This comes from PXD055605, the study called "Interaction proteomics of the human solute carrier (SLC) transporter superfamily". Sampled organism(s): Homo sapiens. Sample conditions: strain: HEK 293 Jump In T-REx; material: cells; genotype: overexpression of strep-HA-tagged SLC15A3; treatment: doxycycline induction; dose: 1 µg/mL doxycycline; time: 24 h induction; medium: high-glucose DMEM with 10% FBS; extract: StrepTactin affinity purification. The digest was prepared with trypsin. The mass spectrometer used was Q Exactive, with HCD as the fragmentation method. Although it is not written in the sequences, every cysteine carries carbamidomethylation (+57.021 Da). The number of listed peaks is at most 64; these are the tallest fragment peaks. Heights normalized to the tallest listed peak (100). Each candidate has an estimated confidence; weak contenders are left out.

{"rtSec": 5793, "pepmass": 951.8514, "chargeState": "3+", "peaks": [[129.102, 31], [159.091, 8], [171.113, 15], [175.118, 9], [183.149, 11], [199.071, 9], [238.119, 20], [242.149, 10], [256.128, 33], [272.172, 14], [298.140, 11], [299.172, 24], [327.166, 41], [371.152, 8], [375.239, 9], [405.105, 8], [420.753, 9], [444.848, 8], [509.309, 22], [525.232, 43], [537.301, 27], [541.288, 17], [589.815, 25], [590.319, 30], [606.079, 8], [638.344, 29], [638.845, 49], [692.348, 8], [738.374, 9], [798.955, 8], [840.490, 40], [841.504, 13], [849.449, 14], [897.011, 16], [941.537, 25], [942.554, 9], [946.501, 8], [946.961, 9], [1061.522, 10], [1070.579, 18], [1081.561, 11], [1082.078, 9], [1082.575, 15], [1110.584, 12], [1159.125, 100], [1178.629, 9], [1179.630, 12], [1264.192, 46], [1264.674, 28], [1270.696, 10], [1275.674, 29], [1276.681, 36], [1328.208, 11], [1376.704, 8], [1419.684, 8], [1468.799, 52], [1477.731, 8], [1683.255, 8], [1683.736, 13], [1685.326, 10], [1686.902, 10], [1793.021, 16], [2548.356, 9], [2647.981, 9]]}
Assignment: PTGAPLPGPTGDPVKPTSLETPSAPLLSR
Chance of being right: 99%
Modified residues: none
Elemental formula: C127H209N33O41
Calculated mass: 2852.5284 Da
Precursor error: +1.4 ppm
Matched intensity: 55%
Bond coverage: 16 of 28
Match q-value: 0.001
Protein match: Patatin-like phospholipase domain-containing protein 6 (PNPLA6, Q8IY17)
Protein positions: 389-417
Taxon: Homo sapiens
Termini: one end was not made by the enzyme
Residues the ladder does not order: P1-T2, P5-L6, P9-G11, P13-V14, P16-T17, S18-L19, P22-L26, L27-S28
Marked peaks: 171.113 = a2; 175.118 = y1; 238.119 = b3-H2O; 256.128 = b3; 299.172 = a4; 327.166 = b4; 371.152 = internal PTGD; 375.239 = y3; 420.753 = y8^2; 509.309 = a6; 525.232 = internal PGPTGD; 537.301 = b6; 798.955 = y15^2; 840.490 = y8; 897.011 = y17^2; 941.537 = y9; 946.501 = b11; 1061.522 = b12; 1070.579 = y10; 1082.078 = y21^2; 1082.575 = y21^2 iso1; 1110.584 = y22^2; 1159.125 = y23^2; 1264.192 = y25^2; 1270.696 = y12; 1328.208 = y27^2; 1468.799 = y14; 1793.021 = y17